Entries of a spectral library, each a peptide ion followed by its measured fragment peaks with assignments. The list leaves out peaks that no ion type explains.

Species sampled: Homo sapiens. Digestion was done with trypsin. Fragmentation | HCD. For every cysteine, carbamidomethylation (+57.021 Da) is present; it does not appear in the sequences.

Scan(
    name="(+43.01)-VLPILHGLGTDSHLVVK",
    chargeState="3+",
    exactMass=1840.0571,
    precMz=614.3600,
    MZ=[110.072, 115.087, 129.103, 143.082, 147.113, 228.171, 246.182, 256.166, 324.229, 461.288, 529.307, 631.847, 688.393, 744.930, 745.428, 784.450, 793.457, 850.000, 955.520, 1125.621],
    relInt=[10, 50, 5, 71, 11, 8, 3, 15, 6, 6, 36, 15, 9, 3, 3, 3, 100, 18, 6, 3],
    label=["immonium H", "a1+", "y1-H2O+", "b1+", "y1+", "a2+", "y2+", "b2+", "int LPI", "int PILH", "y15+++", "y12++", "y13++", "y14++", "y14++ M+1", "y15-H2O++", "y15++", "y16++", "y9+", "y11+"]
)
Match probability: 0.99

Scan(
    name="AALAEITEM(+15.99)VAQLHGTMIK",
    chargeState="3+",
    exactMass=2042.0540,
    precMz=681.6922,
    MZ=[101.072, 102.056, 104.053, 110.072, 115.087, 129.103, 130.087, 143.082, 147.113, 256.166, 260.197, 314.171, 327.203, 378.133, 456.247, 549.308, 622.828, 686.368, 687.357, 705.875, 737.875, 794.419, 799.451, 894.458, 927.513, 998.548, 1097.619, 1244.648],
    relInt=[20, 43, 35, 54, 34, 80, 47, 52, 68, 100, 26, 50, 32, 23, 22, 52, 21, 62, 27, 16, 45, 26, 34, 24, 28, 80, 41, 18],
    label=["immonium Q", "immonium E", "immonium M", "immonium H", "a2+", "y1-H2O+", "y1-NH3+", "b2+", "y1+", "b3+", "y2+", "int LAE", "b4+", "int TEM(+15.99)", "b5+", "y5+", "y11++", "y6+", "y12++", "y13-CH4SO++", "y13++", "y14++", "y7+", "y16++", "y8+", "y9+", "y10+", "y11+"]
)
Match probability: 0.99

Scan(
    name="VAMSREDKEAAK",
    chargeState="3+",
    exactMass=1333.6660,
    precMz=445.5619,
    MZ=[104.053, 112.088, 129.102, 130.086, 143.118, 147.113, 171.112, 200.140, 218.149, 289.187, 400.220, 412.537, 418.228, 517.266, 546.324, 573.780, 582.786, 609.299, 618.304],
    relInt=[3, 2, 14, 5, 22, 11, 13, 2, 8, 4, 2, 2, 3, 12, 5, 7, 70, 10, 100],
    label=["immonium M", "immonium R-NH3", "y1-H2O+", "y1-NH3+", "a2+", "y1+", "b2+", "y2-H2O+", "y2+", "y3+", "y4-H2O+", "y11+++", "y4+", "y9++", "y5+", "y10-H2O++", "y10++", "y11-H2O++", "y11++"]
)
Match probability: 0.99